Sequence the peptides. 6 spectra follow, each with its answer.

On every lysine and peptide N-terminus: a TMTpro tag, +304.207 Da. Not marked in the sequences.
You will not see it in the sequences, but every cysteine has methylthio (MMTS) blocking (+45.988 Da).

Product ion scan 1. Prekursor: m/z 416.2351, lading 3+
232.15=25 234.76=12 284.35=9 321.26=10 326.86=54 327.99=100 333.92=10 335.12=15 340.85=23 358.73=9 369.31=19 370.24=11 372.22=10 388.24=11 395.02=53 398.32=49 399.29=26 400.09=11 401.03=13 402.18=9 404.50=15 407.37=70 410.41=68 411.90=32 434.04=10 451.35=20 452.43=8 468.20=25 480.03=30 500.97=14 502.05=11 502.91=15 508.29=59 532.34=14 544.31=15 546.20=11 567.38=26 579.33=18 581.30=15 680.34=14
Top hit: M[Oxidation]EVVVHGR
Posterior probability: 0.99
Close rivals: none
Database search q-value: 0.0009
Explained peaks: {"410.41": "p-H2O^3+", "508.29": "b6^2+", "398.32": "y7^2+", "567.38": "y5", "232.15": "y2", "468.20": "y4", "369.31": "y3", "581.30": "b2", "680.34": "b3", "234.76": "y4^2+", "333.92": "y6^2+", "284.35": "y5^2+"}

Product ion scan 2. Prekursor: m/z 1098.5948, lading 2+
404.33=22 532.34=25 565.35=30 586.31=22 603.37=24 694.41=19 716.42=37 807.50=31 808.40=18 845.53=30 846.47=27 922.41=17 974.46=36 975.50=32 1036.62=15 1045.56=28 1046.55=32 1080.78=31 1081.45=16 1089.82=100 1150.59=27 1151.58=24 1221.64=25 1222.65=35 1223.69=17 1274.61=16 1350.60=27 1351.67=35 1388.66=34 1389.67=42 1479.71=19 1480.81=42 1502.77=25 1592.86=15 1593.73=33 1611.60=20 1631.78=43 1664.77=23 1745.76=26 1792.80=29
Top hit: VQALEEANNDLENK via the M+1 peak
Posterior probability: 0.90
Close rivals: none
Explained peaks: {"716.42": "b4", "974.46": "b6", "1388.66": "b10", "807.50": "y4", "845.53": "b5", "565.35": "y2", "1045.56": "b7", "1350.60": "y9", "1150.59": "y7", "532.34": "b2", "1221.64": "y8", "603.37": "b3", "1151.58": "y7 isotope", "404.33": "b1", "586.31": "b3-NH3", "1479.71": "y10", "694.41": "y3", "808.40": "y4 isotope", "922.41": "y5", "1592.86": "y11", "1036.62": "y6"}

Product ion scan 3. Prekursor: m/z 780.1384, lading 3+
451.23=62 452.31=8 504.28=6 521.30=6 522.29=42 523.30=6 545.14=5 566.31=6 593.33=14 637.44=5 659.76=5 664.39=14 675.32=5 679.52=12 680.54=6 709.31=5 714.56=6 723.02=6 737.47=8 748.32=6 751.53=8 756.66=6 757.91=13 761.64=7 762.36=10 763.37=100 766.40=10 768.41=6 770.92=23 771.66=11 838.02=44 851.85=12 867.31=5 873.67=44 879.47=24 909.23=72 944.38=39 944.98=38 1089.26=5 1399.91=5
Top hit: YQAVLPIQTGSLVAAAK
Posterior probability: 0.99
Close rivals: none
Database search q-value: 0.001
Explained peaks: {"763.37": "y5", "909.23": "b15^2+", "451.23": "y1", "838.02": "b13^2+", "873.67": "b14^2+", "522.29": "y2", "944.38": "b16^2+", "879.47": "b5", "664.39": "y4", "593.33": "y3", "679.52": "b10-H2O^2+", "766.40": "b4", "452.31": "y1 isotope", "723.02": "b11-H2O^2+", "523.30": "y2 isotope", "748.32": "b4-H2O", "504.28": "y2-H2O", "659.76": "b9^2+"}

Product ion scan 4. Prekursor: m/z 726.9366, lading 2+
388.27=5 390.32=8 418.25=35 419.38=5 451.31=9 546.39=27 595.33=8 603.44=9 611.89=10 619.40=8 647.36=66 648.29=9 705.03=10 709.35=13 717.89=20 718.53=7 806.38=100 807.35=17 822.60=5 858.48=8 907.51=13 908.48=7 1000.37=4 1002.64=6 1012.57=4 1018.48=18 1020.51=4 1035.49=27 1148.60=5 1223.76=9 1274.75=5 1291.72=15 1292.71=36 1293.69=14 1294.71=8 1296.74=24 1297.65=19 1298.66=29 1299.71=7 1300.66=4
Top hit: LQTPGGGSK
Posterior probability: 0.99
Close rivals: none
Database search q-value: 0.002
Explained peaks: {"806.38": "y6", "647.36": "b3", "418.25": "b1", "1035.49": "y8", "546.39": "b2", "717.89": "p-H2O^2+", "1018.48": "y8-NH3", "807.35": "y6 isotope", "709.35": "y5", "907.51": "y7", "648.29": "b3 isotope", "451.31": "y1", "619.40": "a3", "595.33": "y3", "390.32": "a1", "858.48": "b6", "908.48": "y7 isotope", "1002.64": "b8", "419.38": "b1 isotope"}

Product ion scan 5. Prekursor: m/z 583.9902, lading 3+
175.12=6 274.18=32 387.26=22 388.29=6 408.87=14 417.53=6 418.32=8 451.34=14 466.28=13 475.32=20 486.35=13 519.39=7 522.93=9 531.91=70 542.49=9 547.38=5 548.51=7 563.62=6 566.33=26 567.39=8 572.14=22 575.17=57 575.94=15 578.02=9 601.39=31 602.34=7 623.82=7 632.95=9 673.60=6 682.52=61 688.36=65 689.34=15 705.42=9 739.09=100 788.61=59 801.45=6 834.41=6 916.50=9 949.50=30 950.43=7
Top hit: LEGTEDLSDVLVR
Posterior probability: 0.99
Close rivals: none
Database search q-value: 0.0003
Explained peaks: {"739.09": "b11^2+", "531.91": "b7^2+", "688.36": "y6", "682.52": "b10^2+", "788.61": "b12^2+", "575.17": "b8^2+", "274.18": "y2", "601.39": "y5", "949.50": "b6", "566.33": "b8-H2O^2+", "387.26": "y3", "475.32": "b6^2+", "689.34": "y6 isotope", "466.28": "b6-H2O^2+", "486.35": "y4", "578.02": "p-H2O^3+", "916.50": "y8", "632.95": "b9^2+", "705.42": "b4", "522.93": "b7-H2O^2+", "418.32": "b1", "623.82": "b9-H2O^2+", "950.43": "b6 isotope", "519.39": "a2", "175.12": "y1", "388.29": "y3 isotope", "801.45": "y7", "834.41": "b5", "547.38": "b2"}

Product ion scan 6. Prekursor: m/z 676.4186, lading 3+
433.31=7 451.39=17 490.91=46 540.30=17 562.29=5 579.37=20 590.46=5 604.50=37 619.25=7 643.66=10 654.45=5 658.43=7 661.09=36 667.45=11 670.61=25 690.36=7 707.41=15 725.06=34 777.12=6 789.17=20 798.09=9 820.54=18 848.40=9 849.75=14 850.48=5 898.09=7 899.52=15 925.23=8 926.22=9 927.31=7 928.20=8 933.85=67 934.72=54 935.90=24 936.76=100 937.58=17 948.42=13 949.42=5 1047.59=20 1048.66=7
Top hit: QKDVQLQQK
Posterior probability: 0.99
Close rivals: none
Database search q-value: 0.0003
Explained peaks: {"490.91": "b3^2+", "604.50": "b5^2+", "661.09": "b6^2+", "725.06": "b7^2+", "670.61": "p-H2O^3+", "789.17": "b8^2+ or y8-H2O^2+", "1047.59": "y6", "579.37": "y2", "820.54": "y4", "451.39": "y1", "540.30": "b4^2+", "707.41": "y3", "948.42": "y5", "798.09": "y8^2+", "690.36": "y3-NH3", "1048.66": "y6 isotope", "949.42": "y5 isotope", "562.29": "y2-NH3"}

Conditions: The sample is from Homo sapiens. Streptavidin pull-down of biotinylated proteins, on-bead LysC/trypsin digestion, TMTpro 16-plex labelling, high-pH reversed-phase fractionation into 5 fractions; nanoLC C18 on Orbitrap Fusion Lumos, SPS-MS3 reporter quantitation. Conditions of this sample: strain: neuroblastoma cell line expressing inducible ALK-BirA*; material: cells; extract: streptavidin pull-down of biotinylated proteins. The digestion used trypsin. Note that the data were acquired on Orbitrap Fusion Lumos with CID fragmentation. Low-resolution MS/MS; allow 0.5 m/z on fragment masses.